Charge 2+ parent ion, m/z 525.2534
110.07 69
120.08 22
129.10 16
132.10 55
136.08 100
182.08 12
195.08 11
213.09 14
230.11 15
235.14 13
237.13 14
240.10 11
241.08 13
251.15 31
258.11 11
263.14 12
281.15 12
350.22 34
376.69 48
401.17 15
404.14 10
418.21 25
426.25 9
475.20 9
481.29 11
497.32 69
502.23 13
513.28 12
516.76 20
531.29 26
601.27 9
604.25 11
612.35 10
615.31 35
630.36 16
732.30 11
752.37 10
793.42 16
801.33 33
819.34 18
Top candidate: MPVM(ox)EQSVL (65%) or M(ox)PVMEQSVL (30%)
These differ only in where the modification sits.
From protein: Lysine-specific demethylase 5B (KDM5B, Q9UGL1)
Protein's organism: Homo sapiens
Neutral mass: 1048.492 Da
Identified fragments, taking the likeliest candidate:
110.07 69 unknown
120.08 22 unknown
129.10 16 unknown
132.10 55 y1
136.08 100 unknown
182.08 12 unknown
195.08 11 unknown
213.09 14 unknown
230.11 15 unknown
235.14 13 unknown
237.13 14 unknown
240.10 11 unknown
241.08 13 unknown
251.15 31 unknown
258.11 11 unknown
263.14 12 unknown
281.15 12 unknown
350.22 34 unknown
376.69 48 unknown
401.17 15 unknown
404.14 10 unknown
418.21 25 unknown
426.25 9 unknown
475.20 9 b4
481.29 11 unknown
497.32 69 unknown
502.23 13 unknown
513.28 12 unknown
516.76 20 unknown
531.29 26 unknown
601.27 9 unknown
604.25 11 b5
612.35 10 unknown
615.31 35 unknown
630.36 16 unknown
732.30 11 b6
752.37 10 unknown
793.42 16 unknown
801.33 33 b7-18
819.34 18 b7

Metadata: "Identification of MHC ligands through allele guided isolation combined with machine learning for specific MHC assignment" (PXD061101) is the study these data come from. The sample originates from Homo sapiens. Conditions of this sample: strain: LP-1; material: cell line MHC class I immunopeptides; extract: sequential acetonitrile elution (mix). The analysis was done without digesting the sample with a protease. Spectra from Q Exactive, fragmentation method HCD.